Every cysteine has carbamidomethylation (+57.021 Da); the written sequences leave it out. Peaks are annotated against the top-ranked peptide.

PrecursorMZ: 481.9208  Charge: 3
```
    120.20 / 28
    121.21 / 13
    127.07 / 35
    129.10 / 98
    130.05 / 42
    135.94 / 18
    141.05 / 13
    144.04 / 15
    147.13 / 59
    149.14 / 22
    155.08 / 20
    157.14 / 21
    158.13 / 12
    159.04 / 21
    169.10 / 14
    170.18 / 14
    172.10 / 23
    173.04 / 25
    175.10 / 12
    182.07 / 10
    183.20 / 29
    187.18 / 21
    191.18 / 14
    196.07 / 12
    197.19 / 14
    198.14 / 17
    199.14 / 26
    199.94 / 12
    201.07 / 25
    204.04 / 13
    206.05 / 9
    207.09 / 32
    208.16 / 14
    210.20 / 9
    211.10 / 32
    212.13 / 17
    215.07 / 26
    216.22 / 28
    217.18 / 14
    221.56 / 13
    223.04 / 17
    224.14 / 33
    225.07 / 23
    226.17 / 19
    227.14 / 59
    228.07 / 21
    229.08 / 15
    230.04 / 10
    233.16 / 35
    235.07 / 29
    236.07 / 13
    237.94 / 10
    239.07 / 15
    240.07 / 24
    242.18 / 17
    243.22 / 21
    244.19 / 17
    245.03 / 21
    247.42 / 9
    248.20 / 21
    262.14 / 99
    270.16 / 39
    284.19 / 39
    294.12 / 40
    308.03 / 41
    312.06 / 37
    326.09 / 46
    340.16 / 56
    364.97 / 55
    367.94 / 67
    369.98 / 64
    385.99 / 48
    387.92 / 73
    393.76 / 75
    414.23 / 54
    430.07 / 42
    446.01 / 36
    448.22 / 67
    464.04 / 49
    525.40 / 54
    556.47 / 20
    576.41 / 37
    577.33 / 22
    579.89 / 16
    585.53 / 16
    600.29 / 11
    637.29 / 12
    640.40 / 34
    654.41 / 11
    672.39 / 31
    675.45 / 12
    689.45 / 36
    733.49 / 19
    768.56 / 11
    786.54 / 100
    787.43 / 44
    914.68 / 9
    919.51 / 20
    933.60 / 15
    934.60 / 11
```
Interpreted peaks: {"147.13": "y1 +K", "262.14": "y2 +D", "448.22": "y4 +AD", "576.41": "y5 +K", "689.45": "y6 +L", "786.54": "y7 +P", "393.76": "y7(2+)", "933.60": "y8 +F", "312.06": "y8(3+)", "172.10": "b2 +NG", "129.10": "y1-18", "155.08": "b2-17", "120.20": "imm F", "787.43": "y7 M+1", "934.60": "y8 M+1"}
Leading candidate: NGPELFPLKADDK
ID confidence: 99%
Alternatives: none found
Modifications: none | Precursor error: +0.0 ppm | Share of listed intensity explained: 26% | Bonds covered: 8 of 12 | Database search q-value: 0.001 | Order not fixed by the main ion series: N1-G2, P3-L5, A10-D11

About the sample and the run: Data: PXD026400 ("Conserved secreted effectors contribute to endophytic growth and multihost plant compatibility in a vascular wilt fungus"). Origin (species): Fusarium oxysporum f. sp. lycopersici 4287. Conditions of this sample: strain: 4287; extract: secreted proteins, 3 kDa cutoff concentrate, in-gel trypsin digest. The protein sample was treated with trypsin for digestion. Recorded on LTQ Orbitrap Elite. The fragment scans are low resolution (about ±0.5 m/z).